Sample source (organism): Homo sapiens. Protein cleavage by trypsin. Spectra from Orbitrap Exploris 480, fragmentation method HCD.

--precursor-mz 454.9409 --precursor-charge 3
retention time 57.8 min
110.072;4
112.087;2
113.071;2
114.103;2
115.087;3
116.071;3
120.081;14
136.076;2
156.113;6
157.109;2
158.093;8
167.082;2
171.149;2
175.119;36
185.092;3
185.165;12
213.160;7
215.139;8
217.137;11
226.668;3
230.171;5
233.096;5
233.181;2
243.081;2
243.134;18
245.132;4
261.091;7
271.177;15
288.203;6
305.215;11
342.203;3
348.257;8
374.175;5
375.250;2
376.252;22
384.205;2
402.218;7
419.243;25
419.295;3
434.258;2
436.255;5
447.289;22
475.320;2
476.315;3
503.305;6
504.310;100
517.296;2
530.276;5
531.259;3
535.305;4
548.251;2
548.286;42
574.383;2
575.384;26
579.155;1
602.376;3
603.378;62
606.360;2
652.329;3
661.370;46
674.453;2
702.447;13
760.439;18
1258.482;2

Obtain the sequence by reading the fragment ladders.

The precursor appears at m/z 454.9409 with charge 3+; its neutral mass is 1361.801 Da.

Here is the y series, read from the C-terminus and starting from water plus a proton (19.018):
y1 175.119: +156.101 = R
y2 288.203: +113.084 = L/I
y3 419.243: +131.040 = M
y4 548.286: +129.043 = E
y5 661.370: +113.084 = L/I
y6 760.439: +99.069 = V
Difference between MH+ and the last y ion: 602.37 = a gap, left open

b ladder, starting at 1.007 for a proton, read from the N-terminus:
b1 376.252: +375.245 = A with the terminal +304.21
b2 447.289: +71.037 = A
b3 504.310: +57.021 = G
b4 603.378: +99.068 = V
b5 702.447: +99.069 = V

[+304.2071]-AAGVVLEMIR, calculated mass 1361.803 Da, is the peptide that was matched. The masses do not tell L from I, so that choice is not read from the ladders.

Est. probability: 0.99
Peak assignments:
y1+: 175.119
y2+: 288.203
y3+: 419.243
y4+: 548.286
y5+: 661.370
y6+: 760.439
b1+: 376.252
b2+: 447.289
b3+: 504.310
b4+: 603.378
b5+: 702.447
y1-H2O+: 157.109
y1-NH3+: 158.093
y2-NH3+: 271.177
y3-NH3+: 402.218
y4-H2O+: 530.276
y4-NH3+: 531.259
a1+: 348.257
a2+: 419.295
a3+: 476.315
a4+: 575.384
a5+: 674.453
internal VL-CO: 185.165
internal VL: 213.160
internal LE-CO: 215.139
internal MI-CO: 217.137
internal EM-CO: 233.096
internal EM-H2O: 243.081
internal LE: 243.134
internal MI: 245.132
internal EM: 261.091
internal VLE: 342.203
internal LEM: 374.175
immonium R-NH3: 112.087
cleaved tag: 305.215